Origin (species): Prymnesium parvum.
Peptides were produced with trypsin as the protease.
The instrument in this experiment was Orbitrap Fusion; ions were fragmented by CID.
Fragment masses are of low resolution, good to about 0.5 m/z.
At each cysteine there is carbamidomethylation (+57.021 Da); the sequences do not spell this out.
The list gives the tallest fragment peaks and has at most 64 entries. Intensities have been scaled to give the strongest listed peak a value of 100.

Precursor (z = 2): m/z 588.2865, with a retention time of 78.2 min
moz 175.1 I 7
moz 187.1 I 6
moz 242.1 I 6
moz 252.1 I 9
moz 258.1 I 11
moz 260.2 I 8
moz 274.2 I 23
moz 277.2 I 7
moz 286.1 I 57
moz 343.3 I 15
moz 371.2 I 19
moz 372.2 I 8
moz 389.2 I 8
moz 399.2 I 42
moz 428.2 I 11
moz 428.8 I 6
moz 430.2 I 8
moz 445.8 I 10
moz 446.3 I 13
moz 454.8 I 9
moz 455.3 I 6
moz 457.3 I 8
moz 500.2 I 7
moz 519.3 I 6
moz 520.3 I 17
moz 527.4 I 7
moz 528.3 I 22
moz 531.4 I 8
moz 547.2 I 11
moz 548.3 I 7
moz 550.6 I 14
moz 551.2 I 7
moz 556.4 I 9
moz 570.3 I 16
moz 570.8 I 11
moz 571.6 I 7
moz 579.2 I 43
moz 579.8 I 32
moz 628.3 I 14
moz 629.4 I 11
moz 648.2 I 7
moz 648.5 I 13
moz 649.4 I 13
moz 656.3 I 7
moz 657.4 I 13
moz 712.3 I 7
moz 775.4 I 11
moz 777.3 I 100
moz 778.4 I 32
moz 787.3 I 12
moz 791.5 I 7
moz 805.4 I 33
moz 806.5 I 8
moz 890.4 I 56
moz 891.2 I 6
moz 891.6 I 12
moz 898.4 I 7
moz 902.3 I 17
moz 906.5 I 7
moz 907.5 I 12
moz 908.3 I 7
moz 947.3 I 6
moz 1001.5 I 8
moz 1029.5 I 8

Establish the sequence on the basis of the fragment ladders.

Given a precursor m/z of 588.2865 and a charge of 2+, the neutral mass equals 1174.558 Da.

y ions in order from the C-terminus, measured from water plus a proton (19.018):
y1 175.1: +156.1 = R
y2 274.2: +99.1 = V
y3 389.2: +115.0 = D
y4 520.3: +131.1 = M
y5 648.2: +127.9 = K/Q
y6 777.3: +129.1 = E
y7 890.4: +113.1 = L/I
Subtract the last y ion from the whole peptide (MH+): 285.2 = a gap that could be E + R, or V + W

We read the b series from the N-terminus, starting from a proton (1.007):
b 286.1: +285.1 = a gap that could be E + R, or V + W
b 399.2: +113.1 = L/I
b 528.3: +129.1 = E
b 656.3: +128.0 = K/Q
b 787.3: +131.0 = M
b 902.3: +115.0 = D
b 1001.5: +99.2 = V
Final b -> MH+ less water: 156.1 = R

The steps fix [285.1]LE(K/Q)MDVR, where a mass stands for residues that they leave open. L is written for L/I.

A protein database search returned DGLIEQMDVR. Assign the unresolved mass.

DGL accounts for the 285.1 gap (calc. 285.132).
Total: 1174.565 Da calculated, 1174.558 Da from the precursor.

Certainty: near certain, 99%
Annotated peaks:
175.1: y1
274.2: y2
389.2: y3
520.3: y4
648.2: y5
777.3: y6
890.4: y7
445.8: y7++
286.1: b3
399.2: b4
528.3: b5
656.3: b6
787.3: b7
902.3: b8
1001.5: b9
258.1: a3
500.2: a5
628.3: a6
371.2: a4 or y3-H2O
579.2: precursor-H2O++
778.4: y6 isotope